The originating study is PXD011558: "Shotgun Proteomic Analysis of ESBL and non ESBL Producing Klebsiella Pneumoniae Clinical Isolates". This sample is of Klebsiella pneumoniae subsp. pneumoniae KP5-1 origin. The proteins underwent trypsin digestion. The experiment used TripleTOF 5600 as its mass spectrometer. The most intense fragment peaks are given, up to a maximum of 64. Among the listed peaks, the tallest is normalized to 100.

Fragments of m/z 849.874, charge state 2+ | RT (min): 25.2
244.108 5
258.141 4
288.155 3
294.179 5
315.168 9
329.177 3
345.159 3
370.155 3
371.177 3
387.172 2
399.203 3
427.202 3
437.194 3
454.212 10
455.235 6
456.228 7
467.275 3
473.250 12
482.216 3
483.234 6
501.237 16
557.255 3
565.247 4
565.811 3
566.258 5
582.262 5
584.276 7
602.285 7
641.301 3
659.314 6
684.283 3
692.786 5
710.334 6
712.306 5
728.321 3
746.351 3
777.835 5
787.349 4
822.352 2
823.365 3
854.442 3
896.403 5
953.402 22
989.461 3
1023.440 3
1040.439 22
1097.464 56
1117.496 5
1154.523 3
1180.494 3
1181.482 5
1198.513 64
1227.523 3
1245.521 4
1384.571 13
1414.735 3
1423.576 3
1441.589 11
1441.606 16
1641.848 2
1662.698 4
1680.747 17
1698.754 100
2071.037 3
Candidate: SGIGWTGSGGEQQC[+57.0215]FK 0.99
Modified residues: carbamidomethylation on C14
Share of listed intensity explained: 82%
Precursor neutral mass: 1697.733 Da
Marked peaks:
244.108 5 internal GW
258.141 4 b3
288.155 3 ?
294.179 5 y2
315.168 9 b4
329.177 3 ?
345.159 3 internal GWT
370.155 3 ?
371.177 3 ?
387.172 2 ?
399.203 3 ?
427.202 3 ?
437.194 3 y3-NH3
454.212 10 y3
455.235 6 ?
456.228 7 ?
467.275 3 ?
473.250 12 a5
482.216 3 ?
483.234 6 b5-H2O
501.237 16 b5
557.255 3 ?
565.247 4 y4-NH3
565.811 3 ?
566.258 5 ?
582.262 5 y4
584.276 7 b6-H2O
602.285 7 b6
641.301 3 b7-H2O
659.314 6 b7
684.283 3 y12-NH3++
692.786 5 y12++
710.334 6 y5
712.306 5 y13-H2O++
728.321 3 b8-H2O
746.351 3 b8
777.835 5 y14++
787.349 4 ?
822.352 2 y6-NH3
823.365 3 ?
854.442 3 ?
896.403 5 y7
953.402 22 y8
989.461 3 b11
1023.440 3 y9-NH3
1040.439 22 y9
1097.464 56 y10
1117.496 5 b12
1154.523 3 ?
1180.494 3 y11-H2O
1181.482 5 y11-NH3
1198.513 64 y11
1227.523 3 b13-H2O
1245.521 4 b13
1384.571 13 y12
1414.735 3 ?
1423.576 3 y13-H2O
1441.589 11 ?
1441.606 16 y13
1641.848 2 ?
1662.698 4 ?
1680.747 17 ?
1698.754 100 prec
2071.037 3 ?